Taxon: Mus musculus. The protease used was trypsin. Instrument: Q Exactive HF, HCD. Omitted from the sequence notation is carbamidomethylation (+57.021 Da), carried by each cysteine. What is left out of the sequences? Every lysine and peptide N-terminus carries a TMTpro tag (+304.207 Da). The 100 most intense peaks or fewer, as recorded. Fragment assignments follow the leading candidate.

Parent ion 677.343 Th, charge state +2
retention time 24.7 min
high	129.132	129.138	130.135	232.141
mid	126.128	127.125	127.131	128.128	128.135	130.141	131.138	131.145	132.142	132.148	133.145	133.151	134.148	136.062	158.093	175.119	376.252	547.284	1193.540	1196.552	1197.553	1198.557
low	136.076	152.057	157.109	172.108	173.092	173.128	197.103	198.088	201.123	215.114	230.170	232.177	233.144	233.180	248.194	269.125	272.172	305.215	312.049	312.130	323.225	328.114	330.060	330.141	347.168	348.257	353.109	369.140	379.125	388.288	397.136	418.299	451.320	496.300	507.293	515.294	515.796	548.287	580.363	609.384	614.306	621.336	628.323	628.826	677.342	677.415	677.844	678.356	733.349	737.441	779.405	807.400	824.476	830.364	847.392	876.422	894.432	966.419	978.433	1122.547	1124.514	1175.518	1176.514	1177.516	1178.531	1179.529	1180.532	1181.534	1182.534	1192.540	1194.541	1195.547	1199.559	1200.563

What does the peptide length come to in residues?
The peptide has 10 residues.

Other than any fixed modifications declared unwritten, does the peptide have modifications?
No, nothing to report.

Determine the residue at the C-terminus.
R, that is, arginine.

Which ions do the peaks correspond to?
| m/z | ion |
|---|---|
| 175.12 | y1 |
| 232.14 | y2 |
| 347.17 | y3 |
| 547.28 | y5 |
| 733.35 | y7 |
| 847.39 | y8 |
| 978.43 | y9 |
| 376.25 | b1 |
| 507.29 | b2 |
| 621.34 | b3 |
| 807.40 | b5 |
| 894.43 | b6 |
| 1122.55 | b8 |
| 157.11 | y1-H2O |
| 158.09 | y1-NH3 |
| 215.11 | y2-NH3 |
| 330.14 | y3-NH3 |
| 830.36 | y8-NH3 |
| 876.42 | b6-H2O |
| 348.26 | a1 |
| 779.41 | a5 |
| 677.34 | precursor++ |
| 173.13 | internal SL-CO |
| 201.12 | internal SL |
| 305.22 | whole tag |
| 126.13 | reporter |
| 127.13 | reporter |
| 127.13 | reporter |
| 128.13 | reporter |
| 128.14 | reporter |
| 129.13 | reporter |
| 129.14 | reporter |
| 130.14 | reporter |
| 130.14 | reporter |
| 131.14 | reporter |
| 131.15 | reporter |
| 132.14 | reporter |
| 132.15 | reporter |
| 133.15 | reporter |
| 133.15 | reporter |
| 134.15 | reporter |
| 233.14 | y2 13C |
| 548.29 | y5 13C |
| 677.84 | precursor++ 13C |

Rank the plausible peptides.
AMNGESLDGR
Confidence in the match: 0.99

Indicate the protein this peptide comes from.
RNA-binding protein 3 (Rbm3, O89086), residues 66 to 75.